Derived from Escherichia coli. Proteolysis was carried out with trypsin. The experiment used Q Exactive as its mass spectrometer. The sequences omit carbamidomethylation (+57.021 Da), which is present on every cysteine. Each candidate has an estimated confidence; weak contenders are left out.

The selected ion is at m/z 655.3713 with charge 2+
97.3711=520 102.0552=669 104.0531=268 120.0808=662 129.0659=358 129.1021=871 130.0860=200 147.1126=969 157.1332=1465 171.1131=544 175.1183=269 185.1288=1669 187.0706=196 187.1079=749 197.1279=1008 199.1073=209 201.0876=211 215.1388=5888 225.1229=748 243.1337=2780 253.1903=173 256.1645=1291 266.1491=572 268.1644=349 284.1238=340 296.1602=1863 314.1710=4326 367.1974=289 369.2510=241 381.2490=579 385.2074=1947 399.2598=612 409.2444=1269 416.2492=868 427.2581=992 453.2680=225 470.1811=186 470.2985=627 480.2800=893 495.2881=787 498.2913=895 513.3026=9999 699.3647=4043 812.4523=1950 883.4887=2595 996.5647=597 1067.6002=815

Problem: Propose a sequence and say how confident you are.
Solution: EIALAIGEPPATK
Probability: 99%
Other possibilities: none in contention

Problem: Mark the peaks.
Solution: 102.0552 a_1 | 129.1021 y_1-H2O | 130.0860 y_1-NH3 | 147.1126 y_1 | 157.1332 IA-CO internal | 171.1131 IG internal | 185.1288 IA internal | 187.0706 GE internal | 215.1388 a_2 | 225.1229 b_2-H2O | 243.1337 b_2 | 256.1645 ALA internal | 266.1491 PPA internal | 284.1238 GEP internal | 296.1602 b_3-H2O | 314.1710 b_3 | 367.1974 PPAT internal | 369.2510 IALA internal | 399.2598 a_4 | 409.2444 b_4-H2O | 416.2492 y_4 | 427.2581 b_4 | 470.2985 a_5 | 480.2800 b_5-H2O | 495.2881 y_5-H2O | 498.2913 b_5 | 513.3026 y_5 | 699.3647 y_7 | 812.4523 y_8 | 883.4887 y_9 | 996.5647 y_10 | 1067.6002 y_11

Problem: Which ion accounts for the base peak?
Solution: Assignment for m/z 513.3026: y_5, i.e. the last 5 residues (PPATK), charge 1+.

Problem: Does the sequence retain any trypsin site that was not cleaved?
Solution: Missed sites: 0.

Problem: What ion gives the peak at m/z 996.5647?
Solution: m/z 996.5647 is assigned as y_10, that is, the last 10 residues (LAIGEPPATK), charge 1+.

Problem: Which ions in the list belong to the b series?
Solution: b2, b3, b4 and b5.